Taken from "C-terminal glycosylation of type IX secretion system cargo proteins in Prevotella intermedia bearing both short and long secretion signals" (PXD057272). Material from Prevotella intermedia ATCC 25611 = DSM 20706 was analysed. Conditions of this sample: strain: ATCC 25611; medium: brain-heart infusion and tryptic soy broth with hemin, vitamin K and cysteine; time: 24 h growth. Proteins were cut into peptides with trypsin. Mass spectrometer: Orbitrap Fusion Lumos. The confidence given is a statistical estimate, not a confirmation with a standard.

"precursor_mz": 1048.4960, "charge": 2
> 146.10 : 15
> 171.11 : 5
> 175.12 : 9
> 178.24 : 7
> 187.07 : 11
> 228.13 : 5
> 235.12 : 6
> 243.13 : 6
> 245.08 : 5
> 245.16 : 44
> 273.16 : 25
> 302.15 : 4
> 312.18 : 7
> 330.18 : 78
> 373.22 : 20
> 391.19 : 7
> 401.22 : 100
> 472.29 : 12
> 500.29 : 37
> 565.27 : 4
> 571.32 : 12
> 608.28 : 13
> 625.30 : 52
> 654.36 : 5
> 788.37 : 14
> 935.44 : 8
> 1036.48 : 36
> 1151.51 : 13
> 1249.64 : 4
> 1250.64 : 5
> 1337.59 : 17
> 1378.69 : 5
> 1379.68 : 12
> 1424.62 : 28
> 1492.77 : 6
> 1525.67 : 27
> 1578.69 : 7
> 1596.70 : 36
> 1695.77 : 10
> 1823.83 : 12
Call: [Delta:H(2)C(2)]-VFGAVATSWDTFYPHSER
Est. probability: 90%
Runners-up: none in contention
Mass error: -1.2 ppm; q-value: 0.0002; Neutral mass: 2094.977 Da; Order taken from the database: V1-F2, P14-H15, S16-E17
Annotated peaks: 401.22 [b4]; 330.18 [b3]; 625.30 [y5]; 245.16 [a2]; 500.29 [b5]; 1596.70 [y13]; 1036.48 [y8]; 1424.62 [y11]; 1525.67 [y12]; 273.16 [b2]; 373.22 [a4]; 1337.59 [y10]; 788.37 [y6]; 1151.51 [y9]; 608.28 [y5-NH3]; 1823.83 [y16]; 472.29 [a5]; 571.32 [b6]; 1695.77 [y14]; 175.12 [y1]; 935.44 [y7]; 391.19 [y3]; 1578.69 [y13-H2O]; 235.12 [PH internal]; 654.36 [b7-H2O]; 171.11 [AV internal]; 228.13 [GAV internal]